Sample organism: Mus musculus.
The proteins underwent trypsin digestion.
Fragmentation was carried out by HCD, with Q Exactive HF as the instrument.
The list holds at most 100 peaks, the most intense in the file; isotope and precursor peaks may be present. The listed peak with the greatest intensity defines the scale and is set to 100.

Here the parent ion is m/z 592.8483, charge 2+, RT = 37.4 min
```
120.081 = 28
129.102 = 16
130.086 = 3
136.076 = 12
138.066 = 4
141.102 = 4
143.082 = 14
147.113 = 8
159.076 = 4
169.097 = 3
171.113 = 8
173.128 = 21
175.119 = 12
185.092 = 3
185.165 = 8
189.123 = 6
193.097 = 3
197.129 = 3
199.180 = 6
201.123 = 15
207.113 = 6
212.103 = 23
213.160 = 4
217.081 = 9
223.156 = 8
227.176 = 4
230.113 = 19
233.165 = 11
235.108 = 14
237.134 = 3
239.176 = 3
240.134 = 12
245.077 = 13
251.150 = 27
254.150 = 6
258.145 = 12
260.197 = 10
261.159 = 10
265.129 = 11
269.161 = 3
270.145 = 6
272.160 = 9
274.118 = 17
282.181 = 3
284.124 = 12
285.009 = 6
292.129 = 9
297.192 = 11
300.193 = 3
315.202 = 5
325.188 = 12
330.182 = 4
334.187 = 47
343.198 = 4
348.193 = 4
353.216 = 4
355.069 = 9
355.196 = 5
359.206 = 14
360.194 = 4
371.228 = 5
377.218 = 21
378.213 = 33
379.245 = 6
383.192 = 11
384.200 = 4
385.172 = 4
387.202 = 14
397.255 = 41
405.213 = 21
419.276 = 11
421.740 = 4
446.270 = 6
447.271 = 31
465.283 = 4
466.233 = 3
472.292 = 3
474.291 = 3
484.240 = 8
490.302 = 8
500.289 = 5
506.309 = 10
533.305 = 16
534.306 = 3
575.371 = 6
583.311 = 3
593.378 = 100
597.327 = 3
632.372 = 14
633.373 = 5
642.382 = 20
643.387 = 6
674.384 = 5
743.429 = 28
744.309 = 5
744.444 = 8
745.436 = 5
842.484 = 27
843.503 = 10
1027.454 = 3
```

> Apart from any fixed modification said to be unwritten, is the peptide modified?
Negative.

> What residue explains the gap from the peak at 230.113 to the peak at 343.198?
A gap of 113.085 fits leucine or isoleucine (L/I), residue mass 113.084.

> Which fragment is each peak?
147.113 [y1+ +K] | 260.197 [y2+ +I] | 474.291 [y4+ +DV] | 642.382 [y6+ +PA] | 743.429 [y7+ +T] | 143.082 [b2+ +AA] | 230.113 [b3+ +S] | 343.198 [b4+ +L] | 129.102 [y1-H2O+] | 130.086 [y1-NH3+] | 212.103 [b3-H2O+] | 325.188 [b4-H2O+] | 315.202 [a4+] | 643.387 [y6+ M+1]

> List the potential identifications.
AASLVTPADVIK [near certain]

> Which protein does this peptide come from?
Electrogenic aspartate/glutamate antiporter SLC25A12, mitochondrial (Slc25a12, Q8BH59), residues 532 to 543; number of other genes with the same peptide: 1.

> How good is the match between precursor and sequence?
By calculation the m/z is 592.8479, which means an error of +0.7 ppm.

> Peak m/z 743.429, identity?
The peak at m/z 743.429 belongs to y7+, i.e. the last 7 residues (TPADVIK), charge 1+.

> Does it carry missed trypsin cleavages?
Zero missed sites.